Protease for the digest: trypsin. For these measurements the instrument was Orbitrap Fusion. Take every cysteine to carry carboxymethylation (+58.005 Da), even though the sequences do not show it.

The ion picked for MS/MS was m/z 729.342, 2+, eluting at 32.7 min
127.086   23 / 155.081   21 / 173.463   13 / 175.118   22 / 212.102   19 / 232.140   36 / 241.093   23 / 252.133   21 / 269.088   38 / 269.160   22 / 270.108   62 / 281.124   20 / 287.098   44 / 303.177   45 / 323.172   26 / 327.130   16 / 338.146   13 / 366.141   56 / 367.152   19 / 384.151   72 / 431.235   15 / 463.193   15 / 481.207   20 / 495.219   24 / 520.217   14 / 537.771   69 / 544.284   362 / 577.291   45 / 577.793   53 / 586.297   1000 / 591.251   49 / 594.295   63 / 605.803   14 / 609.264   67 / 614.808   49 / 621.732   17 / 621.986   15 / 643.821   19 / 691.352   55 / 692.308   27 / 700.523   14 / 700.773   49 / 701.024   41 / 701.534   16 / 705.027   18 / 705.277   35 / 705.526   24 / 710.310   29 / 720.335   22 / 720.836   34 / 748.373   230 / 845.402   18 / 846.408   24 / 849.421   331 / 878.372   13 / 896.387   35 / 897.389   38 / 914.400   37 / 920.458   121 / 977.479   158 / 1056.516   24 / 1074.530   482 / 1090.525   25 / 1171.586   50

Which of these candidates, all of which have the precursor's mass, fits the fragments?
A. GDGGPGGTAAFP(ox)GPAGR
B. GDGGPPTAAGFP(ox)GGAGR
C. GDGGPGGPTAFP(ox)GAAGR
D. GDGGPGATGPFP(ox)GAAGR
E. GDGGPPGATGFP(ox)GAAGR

E
Ion matches (b and y): 10 for A, 12 for B, 14 for C, 14 for D and 21 for E.

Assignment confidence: high, 90%
Fragment matches:
mz,ion
175.118,y1
232.140,y2
303.177,y3
431.235,y5
544.284,y6
691.352,y7
748.373,y8
849.421,y9
920.458,y10
977.479,y11
1074.530,y12
537.771,y12 2+
1171.586,y13
586.297,y13 2+
614.808,y14 2+
287.098,b4
384.151,b5
481.207,b6
609.264,b8
710.310,b9
914.400,b11
1056.516,y12-H2O
577.291,y13-H2O 2+
605.803,y14-H2O 2+
269.088,b4-H2O
366.141,b5-H2O
463.193,b6-H2O
520.217,b7-H2O
591.251,b8-H2O
896.387,b11-H2O
720.335,precursor-H2O 2+
127.086,internal GP-CO
155.081,internal GP
212.102,internal GGP
252.133,internal GPP
323.172,internal PPGA
327.130,internal DGGP
577.793,y13-H2O 2+ 13C
720.836,precursor-H2O 2+ 13C
897.389,b11-H2O 13C